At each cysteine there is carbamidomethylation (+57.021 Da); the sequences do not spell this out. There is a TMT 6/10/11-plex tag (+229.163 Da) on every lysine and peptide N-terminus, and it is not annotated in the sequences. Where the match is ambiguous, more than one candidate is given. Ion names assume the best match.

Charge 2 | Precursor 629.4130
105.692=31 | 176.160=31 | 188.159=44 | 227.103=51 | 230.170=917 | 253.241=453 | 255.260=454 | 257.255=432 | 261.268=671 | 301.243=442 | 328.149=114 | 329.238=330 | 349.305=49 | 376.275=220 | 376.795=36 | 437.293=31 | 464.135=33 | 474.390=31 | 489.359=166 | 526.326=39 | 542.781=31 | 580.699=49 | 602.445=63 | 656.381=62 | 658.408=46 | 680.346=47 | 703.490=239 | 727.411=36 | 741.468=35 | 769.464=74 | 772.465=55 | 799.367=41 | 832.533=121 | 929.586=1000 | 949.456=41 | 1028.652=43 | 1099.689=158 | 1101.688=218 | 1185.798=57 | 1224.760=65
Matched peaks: 376.275 y1 +K, 489.359 y2 +L, 602.445 y3 +L, 703.490 y4 +T, 832.533 y5 +E, 929.586 y6 +P, 329.238 b1 +V, 656.381 b4 +PET, 769.464 b5 +L, 301.243 a1, 741.468 a5, 328.149 internal-PET, 230.170 tag ion
Likeliest peptide: VPETLLK (prob. 0.99)
Modified residues: only the fixed ones | Intensity explained: 54% | Bonds covered: 6 of 6 | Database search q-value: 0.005 | Protein match: Large ribosomal subunit protein uL30 (MGAL_10B033177, A0A8B6E6I0) | Protein positions: 22-28 | Precursor neutral mass: 1256.811 Da

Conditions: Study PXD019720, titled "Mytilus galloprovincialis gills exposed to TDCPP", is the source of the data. The specimen is from Mytilus galloprovincialis. Experimental condition: run type: fraction series; material: gills; mixed conditions: control, solvent control (acetone) and TDCPP 10 µg/L at 7 and 28 days; extract: high pH reversed-phase peptide fraction; fraction: fraction 6. Digest: trypsin. Instrument used: LTQ Orbitrap Elite.